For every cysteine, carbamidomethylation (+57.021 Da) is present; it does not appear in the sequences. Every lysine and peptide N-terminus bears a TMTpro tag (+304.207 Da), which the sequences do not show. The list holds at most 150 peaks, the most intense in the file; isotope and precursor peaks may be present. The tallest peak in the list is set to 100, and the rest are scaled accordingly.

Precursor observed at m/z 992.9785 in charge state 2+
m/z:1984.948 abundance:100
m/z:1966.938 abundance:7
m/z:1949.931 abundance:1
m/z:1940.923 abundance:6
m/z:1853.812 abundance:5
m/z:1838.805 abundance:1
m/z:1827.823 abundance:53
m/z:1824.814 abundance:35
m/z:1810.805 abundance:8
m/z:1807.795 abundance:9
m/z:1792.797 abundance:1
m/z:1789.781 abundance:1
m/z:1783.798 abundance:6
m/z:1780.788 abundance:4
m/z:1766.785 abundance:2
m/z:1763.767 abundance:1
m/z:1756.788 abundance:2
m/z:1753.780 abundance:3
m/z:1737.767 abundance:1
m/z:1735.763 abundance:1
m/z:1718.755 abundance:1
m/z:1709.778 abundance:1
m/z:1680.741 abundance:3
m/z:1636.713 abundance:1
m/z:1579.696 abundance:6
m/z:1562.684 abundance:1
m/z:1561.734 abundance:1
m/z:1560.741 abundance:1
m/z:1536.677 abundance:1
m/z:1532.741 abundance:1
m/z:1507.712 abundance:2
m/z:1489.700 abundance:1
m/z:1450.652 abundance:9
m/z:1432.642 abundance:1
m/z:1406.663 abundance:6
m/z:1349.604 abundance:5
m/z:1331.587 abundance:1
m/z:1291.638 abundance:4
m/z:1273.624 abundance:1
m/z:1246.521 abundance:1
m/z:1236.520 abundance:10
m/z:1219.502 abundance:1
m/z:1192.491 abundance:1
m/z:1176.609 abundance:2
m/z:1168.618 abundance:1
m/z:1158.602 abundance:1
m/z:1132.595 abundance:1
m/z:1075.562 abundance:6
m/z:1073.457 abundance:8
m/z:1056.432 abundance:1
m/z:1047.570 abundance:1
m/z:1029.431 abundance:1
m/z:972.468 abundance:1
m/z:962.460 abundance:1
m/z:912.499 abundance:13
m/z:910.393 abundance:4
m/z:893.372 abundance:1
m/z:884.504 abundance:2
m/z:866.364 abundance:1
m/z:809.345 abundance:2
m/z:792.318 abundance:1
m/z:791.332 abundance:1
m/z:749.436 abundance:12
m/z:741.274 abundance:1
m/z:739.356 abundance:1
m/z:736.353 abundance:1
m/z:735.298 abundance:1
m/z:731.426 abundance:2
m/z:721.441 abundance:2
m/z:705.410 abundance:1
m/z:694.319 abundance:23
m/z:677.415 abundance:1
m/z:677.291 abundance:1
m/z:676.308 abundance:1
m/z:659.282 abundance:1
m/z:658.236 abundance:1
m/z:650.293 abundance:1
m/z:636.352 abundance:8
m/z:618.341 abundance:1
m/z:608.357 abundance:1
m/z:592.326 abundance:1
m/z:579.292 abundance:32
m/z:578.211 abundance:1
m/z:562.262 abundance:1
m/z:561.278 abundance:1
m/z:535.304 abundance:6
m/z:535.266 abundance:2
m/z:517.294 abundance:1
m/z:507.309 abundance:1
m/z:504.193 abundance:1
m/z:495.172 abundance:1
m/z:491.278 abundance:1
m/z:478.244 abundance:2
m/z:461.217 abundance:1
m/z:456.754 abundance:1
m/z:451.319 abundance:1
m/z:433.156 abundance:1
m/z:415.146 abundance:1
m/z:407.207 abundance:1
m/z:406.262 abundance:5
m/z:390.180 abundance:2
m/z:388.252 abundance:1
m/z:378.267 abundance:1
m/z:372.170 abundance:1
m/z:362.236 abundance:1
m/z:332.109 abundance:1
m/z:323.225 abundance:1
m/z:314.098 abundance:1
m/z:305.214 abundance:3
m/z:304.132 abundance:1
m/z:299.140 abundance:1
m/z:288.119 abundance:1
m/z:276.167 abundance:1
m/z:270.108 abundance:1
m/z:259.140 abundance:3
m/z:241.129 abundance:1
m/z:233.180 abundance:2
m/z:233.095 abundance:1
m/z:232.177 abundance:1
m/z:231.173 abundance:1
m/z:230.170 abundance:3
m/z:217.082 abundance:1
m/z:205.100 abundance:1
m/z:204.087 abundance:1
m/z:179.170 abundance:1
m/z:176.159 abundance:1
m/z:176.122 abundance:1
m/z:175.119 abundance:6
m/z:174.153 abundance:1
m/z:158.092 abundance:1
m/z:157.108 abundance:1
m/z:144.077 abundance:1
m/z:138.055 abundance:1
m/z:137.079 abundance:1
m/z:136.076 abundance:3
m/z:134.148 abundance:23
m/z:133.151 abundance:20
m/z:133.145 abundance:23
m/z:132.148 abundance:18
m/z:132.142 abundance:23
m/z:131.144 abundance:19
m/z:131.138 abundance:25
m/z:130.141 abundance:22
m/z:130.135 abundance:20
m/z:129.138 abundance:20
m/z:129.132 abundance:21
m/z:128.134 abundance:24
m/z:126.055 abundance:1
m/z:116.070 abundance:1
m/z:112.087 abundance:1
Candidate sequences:
- TETLYYTDDTAMTR (99%)
PTMs: only the fixed ones; Formula: C79[13C]7H134N18[15N]2O31S; Share of listed intensity explained: 77%; Taxon: Rattus norvegicus; Measured neutral mass: 1983.942 Da; Residues whose order the peaks leave open: none
Assignments: 1984.948 = precursor | 579.292 = y5 | 131.138 = reporter ion | 128.134 = reporter ion | 694.319 = y6 | 132.142 = reporter ion | 134.148 = reporter ion | 133.145 = reporter ion | 130.141 = reporter ion | 129.132 = reporter ion | 133.151 = reporter ion | 130.135 = reporter ion | 129.138 = reporter ion | 131.144 = reporter ion | 132.148 = reporter ion | 912.499 = b5 | 749.436 = b4 | 1236.520 = y10 | 1450.652 = y12 | 636.352 = b3 | 1073.457 = y9 | 175.119 = y1 | 1075.562 = b6 | 1579.696 = y13 | 535.304 = b2 | 1406.663 = b9 | 1349.604 = y11 | 406.262 = b1 | 910.393 = y8 | 1291.638 = b8 | 136.076 = Imm-Y | 259.140 = y2-NH3 | 305.214 = cleaved tag | 721.441 = a4 | 809.345 = y7 | 1176.609 = b7 | 478.244 = y4 | 731.426 = b4-H2O | 1507.712 = b10 | 390.180 = y3-NH3 | 884.504 = a5 | 276.167 = y2 | 507.309 = a2 | 407.207 = y3 | 378.267 = a1 | 618.341 = b3-H2O | 158.092 = y1-NH3 | 608.357 = a3 | 792.318 = y7-NH3 | 677.291 = y6-NH3 | 1047.570 = a6 | 676.308 = y6-H2O | 332.109 = internal TDD | 495.172 = internal YTDD | 1489.700 = b10-H2O | 1432.642 = y12-H2O | 517.294 = b2-H2O | 1709.778 = b12 | 112.087 = Imm-R-NH3 | 561.278 = y5-H2O | 1056.432 = y9-NH3 | 1219.502 = y10-NH3 | 270.108 = internal DTA-H2O | 1560.741 = b11-H2O | 233.095 = internal MT | 176.122 = y1 iso1 | 461.217 = y4-NH3 | 1561.734 = b11-H2O iso1 | 562.262 = y5-NH3 | 157.108 = y1-H2O | 314.098 = internal TDD-H2O | 217.082 = internal TD | 1331.587 = y11-H2O | 791.332 = y7-H2O | 288.119 = internal DTA | 304.132 = internal TAM | 137.079 = Imm-Y iso1 | 1158.602 = b7-H2O | 433.156 = internal TDDT | 1273.624 = b8-H2O | 205.100 = internal MT-CO | 893.372 = y8-NH3

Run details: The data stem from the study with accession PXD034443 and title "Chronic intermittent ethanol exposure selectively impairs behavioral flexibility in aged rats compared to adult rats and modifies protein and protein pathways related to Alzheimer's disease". The sample was prepared from Rattus norvegicus. Recorded for this sample: material: hippocampus; time: aged (70 weeks old at start); tmt mix: ethanol gavage and water gavage rats; fraction: 14. Cleaved with trypsin. Measurements were performed with Q Exactive HF as the instrument.